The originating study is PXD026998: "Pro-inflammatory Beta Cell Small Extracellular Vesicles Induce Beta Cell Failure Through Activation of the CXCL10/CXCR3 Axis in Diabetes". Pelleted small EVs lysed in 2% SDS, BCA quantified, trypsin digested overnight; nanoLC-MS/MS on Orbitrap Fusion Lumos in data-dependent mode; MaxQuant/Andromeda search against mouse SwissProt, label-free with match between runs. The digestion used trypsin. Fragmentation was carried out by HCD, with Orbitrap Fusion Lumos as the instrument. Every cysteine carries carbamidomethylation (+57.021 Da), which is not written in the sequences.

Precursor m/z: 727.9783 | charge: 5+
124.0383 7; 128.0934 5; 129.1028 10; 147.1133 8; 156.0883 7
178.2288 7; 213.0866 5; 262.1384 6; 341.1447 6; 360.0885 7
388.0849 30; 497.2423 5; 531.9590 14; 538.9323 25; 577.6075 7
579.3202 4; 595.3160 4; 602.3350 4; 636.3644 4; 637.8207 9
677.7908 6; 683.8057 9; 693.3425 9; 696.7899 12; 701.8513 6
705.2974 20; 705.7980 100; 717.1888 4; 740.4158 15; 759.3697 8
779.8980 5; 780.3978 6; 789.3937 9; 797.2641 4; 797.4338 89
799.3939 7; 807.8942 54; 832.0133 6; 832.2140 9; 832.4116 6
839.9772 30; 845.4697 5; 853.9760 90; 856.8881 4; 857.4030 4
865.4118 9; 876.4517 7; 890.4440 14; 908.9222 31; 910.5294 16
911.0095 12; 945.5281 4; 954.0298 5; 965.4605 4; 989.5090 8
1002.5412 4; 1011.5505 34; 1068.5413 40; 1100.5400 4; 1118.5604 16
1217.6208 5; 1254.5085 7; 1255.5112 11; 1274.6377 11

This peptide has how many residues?
32 residues long.

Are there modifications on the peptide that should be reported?
No modification to report.

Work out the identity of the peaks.
129.1028 is y1-H2O, 147.1133 is y1, 213.0866 is int. DP, 341.1447 is int. PDQ, 531.9590 is b13^3, 538.9323 is y15^3, 595.3160 is y5, 636.3644 is b16^3, 637.8207 is y12^2, 693.3425 is y13-NH3^2, 701.8513 is y13^2, 740.4158 is b12^2, 759.3697 is y14^2, 789.3937 is y7, 797.4338 is b13^2, 799.3939 is y15-NH3^2, 807.8942 is y15^2, 845.4697 is b14-NH3^2, 853.9760 is b14^2, 856.8881 is y16-NH3^2, 865.4118 is y16^2, 890.4440 is y8, 908.9222 is y17^2, 910.5294 is b15^2, 945.5281 is b16-NH3^2, 954.0298 is b16^2, 965.4605 is y18^2, 989.5090 is y9, 1002.5412 is b17-H2O^2, 1011.5505 is b17^2, 1100.5400 is y10-H2O, 1118.5604 is y10, 1217.6208 is y11, 1274.6377 is y12

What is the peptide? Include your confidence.
LCVDLRRPQELVNLLSDPDQGVEVTGHFETAK
Chance of being right: 99%
Competing matches: none

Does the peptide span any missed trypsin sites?
1, after R6.

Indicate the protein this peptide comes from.
Inter-alpha-trypsin inhibitor heavy chain H4 (ITIH4, Q3T052, Bos taurus), residues 732 to 763.

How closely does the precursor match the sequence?
Computed m/z 727.9755, giving +3.8 ppm error.